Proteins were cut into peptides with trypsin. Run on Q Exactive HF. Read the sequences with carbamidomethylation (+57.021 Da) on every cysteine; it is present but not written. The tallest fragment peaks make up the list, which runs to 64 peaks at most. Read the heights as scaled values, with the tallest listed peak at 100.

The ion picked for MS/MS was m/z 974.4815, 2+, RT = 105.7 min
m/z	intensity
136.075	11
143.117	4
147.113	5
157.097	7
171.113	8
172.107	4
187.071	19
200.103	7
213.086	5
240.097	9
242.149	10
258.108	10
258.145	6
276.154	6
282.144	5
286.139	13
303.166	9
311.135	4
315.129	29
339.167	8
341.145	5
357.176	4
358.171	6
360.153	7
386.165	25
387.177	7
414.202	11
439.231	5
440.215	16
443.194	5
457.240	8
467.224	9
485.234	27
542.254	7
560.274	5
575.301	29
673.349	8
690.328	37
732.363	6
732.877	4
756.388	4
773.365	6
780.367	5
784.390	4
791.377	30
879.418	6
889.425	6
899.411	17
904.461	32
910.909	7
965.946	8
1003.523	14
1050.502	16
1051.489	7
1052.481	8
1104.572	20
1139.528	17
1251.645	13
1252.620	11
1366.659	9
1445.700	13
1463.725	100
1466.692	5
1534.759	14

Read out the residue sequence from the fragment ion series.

Precursor m/z 974.4815, charge 2+, neutral mass 1946.948 Da.

y series (read from the C-terminus; start 19.018, water plus a proton):
y1 147.113: +128.095 = K
y2 276.154: +129.041 = E
y ion 575.301: +299.147 = possibly L/I + W
y ion 690.328: +115.027 = maybe D
y ion 791.377: +101.049 = T
y ion 904.461: +113.084 = L/I
y ion 1003.523: +99.062 = V
y ion 1104.572: +101.049 = T
y ion 1251.645: +147.073 = F
y ion 1366.659: +115.014 = D
y ion 1463.725: +97.066 = P
y ion 1534.759: +71.034 = A
MH+ minus the last y ion: 413.20 = unidentified residues

b fragments, read from the N-terminus, starting with one proton (1.007):
b ion 157.097: +156.090 = possibly R, or G + V
b ion 286.139: +129.042 = E
b ion 414.202: +128.063 = Q
b ion 485.234: +71.032 = A

Together the steps give [156.090]EQAPDFTVLT[115.027][299.147]EK, with each open stretch written as its mass. L stands for leucine or isoleucine, which have the same mass.

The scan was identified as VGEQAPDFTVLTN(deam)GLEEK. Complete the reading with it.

Gap 156.090 -> VG (156.090)
Gap 115.027 -> N(deam) (115.027)
Gap 299.147 -> GLE (299.148)
The peptide's calculated mass is 1946.947 Da.

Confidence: confident
What each peak is:
mz,ion
143.117,int(GL-CO)
147.113,y1
157.097,b2
171.113,int(GL)
172.107,int(QA-CO)
187.071,int(GE)
200.103,int(QA)
213.086,int(PD)
240.097,int(EQ-H2O)
258.108,int(EQ)
258.145,a3
276.154,y2
286.139,b3
315.129,int(GEQ)
360.153,int(PDF)
386.165,int(GEQA)
414.202,b4
457.240,a5
467.224,b5-H2O
485.234,b5
560.274,int(PDFTV)
575.301,y5
690.328,y6
732.363,y13 2+
773.365,y7-H2O
791.377,y7
904.461,y8
1003.523,y9
1104.572,y10
1251.645,y11
1366.659,y12
1445.700,y13-H2O
1463.725,y13
1534.759,y14